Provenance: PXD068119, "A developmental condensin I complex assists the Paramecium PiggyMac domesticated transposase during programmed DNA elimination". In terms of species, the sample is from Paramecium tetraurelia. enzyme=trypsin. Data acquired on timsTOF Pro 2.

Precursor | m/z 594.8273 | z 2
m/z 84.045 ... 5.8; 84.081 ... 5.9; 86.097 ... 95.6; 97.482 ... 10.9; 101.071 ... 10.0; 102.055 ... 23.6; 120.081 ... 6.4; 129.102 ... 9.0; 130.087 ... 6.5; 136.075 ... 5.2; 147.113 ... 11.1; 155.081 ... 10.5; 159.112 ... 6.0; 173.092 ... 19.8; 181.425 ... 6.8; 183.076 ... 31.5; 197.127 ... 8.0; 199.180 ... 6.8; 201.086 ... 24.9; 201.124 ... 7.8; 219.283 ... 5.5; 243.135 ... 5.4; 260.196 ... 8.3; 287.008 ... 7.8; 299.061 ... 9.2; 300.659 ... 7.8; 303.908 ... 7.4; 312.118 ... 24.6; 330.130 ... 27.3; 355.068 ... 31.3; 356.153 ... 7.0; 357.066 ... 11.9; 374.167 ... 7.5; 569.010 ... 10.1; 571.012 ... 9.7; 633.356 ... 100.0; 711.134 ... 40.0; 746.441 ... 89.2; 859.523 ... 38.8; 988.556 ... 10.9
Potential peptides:
1. EAEILSNTAIK: confident, 99%
Mods: none; Chemical formula: C51H89N13O19; Precursor error: +0.2 ppm; Share of listed intensity explained: 72%; Bond coverage: 6 of 10; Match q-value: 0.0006; Species: Paramecium tetraurelia; Measured neutral mass: 1187.640 Da; Order not shown by the fragments: E1-A2, S6-A9
Fragment annotation: {"immonium E-H2O": 84.05, "immonium K-NH3": 84.08, "immonium L/I": 86.10, "a1": 102.06, "y1-H2O": 129.10, "y1-NH3": 130.09, "y1": 147.11, "a2": 173.09, "b2-H2O": 183.08, "b2": 201.09, "int LS": 201.12, "int EI": 243.14, "y2": 260.20, "b3-H2O": 312.12, "b3": 330.13, "int SNTA": 374.17, "y6": 633.36, "y7": 746.44, "y8": 859.52, "y9": 988.56}